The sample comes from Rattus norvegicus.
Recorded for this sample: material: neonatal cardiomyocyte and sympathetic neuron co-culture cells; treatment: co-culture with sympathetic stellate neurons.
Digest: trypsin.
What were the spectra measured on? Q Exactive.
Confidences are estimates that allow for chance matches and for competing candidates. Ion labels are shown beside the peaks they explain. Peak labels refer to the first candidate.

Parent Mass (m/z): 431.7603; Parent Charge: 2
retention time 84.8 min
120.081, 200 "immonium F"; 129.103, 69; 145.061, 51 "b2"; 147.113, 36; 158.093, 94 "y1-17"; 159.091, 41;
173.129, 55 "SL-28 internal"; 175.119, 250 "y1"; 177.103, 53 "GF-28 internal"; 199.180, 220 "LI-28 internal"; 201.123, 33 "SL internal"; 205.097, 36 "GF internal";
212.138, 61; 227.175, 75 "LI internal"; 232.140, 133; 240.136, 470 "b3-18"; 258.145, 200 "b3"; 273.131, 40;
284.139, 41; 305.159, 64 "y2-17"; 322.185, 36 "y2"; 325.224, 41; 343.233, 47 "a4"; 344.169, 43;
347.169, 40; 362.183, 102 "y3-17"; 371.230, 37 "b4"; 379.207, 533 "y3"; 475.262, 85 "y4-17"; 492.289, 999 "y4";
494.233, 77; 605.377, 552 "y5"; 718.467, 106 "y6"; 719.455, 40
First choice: GSLILGFR 99%
Modified residues: none; Molecular formula: C40H67N11O10; Calculated monoisotopic mass: 861.5072 Da; Bond coverage: 6 of 7; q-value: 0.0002